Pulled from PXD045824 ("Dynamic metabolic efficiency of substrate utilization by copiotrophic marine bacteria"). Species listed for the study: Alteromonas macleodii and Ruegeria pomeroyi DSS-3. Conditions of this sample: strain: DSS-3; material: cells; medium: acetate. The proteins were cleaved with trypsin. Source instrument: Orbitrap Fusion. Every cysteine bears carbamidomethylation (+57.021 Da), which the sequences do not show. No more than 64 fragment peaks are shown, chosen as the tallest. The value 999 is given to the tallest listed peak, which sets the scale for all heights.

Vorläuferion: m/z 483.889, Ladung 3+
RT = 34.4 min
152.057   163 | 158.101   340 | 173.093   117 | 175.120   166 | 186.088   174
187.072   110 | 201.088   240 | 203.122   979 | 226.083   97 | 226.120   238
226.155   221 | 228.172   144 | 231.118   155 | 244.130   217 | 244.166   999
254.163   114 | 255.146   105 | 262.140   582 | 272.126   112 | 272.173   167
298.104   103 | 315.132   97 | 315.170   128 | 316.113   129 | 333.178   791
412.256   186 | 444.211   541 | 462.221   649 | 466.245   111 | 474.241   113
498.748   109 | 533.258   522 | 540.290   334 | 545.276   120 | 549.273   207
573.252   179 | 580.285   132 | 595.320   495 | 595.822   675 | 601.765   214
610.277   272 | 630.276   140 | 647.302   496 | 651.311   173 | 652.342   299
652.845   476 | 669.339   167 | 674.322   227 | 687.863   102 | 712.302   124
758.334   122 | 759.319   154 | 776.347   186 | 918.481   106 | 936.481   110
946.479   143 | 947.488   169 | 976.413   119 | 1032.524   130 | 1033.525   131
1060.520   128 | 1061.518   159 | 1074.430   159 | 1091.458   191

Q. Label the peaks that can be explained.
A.
AE-28 internal: 173.093
NA internal: 186.088
DA internal: 187.072
AE internal: 201.088
a2: 203.122
VK internal: 228.172
b2: 231.118
y2-18: 244.130
y2: 262.140
AEA internal: 272.126
DAE-18 internal: 298.104
ENA internal: 315.132
y3-18: 315.170
DAE internal: 316.113
y3: 333.178
y4-18: 444.211
y4: 462.221
b4: 474.241
y5: 533.258
b5: 545.276
y11-17^2+: 601.765
y11^2+: 610.277
y6-17: 630.276
y6: 647.302
b6: 674.322
y7-18: 758.334
y7-17: 759.319
y7: 776.347
y10-17: 1074.430
y10: 1091.458

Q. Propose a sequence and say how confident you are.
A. MVKDAEENAEADK [99%]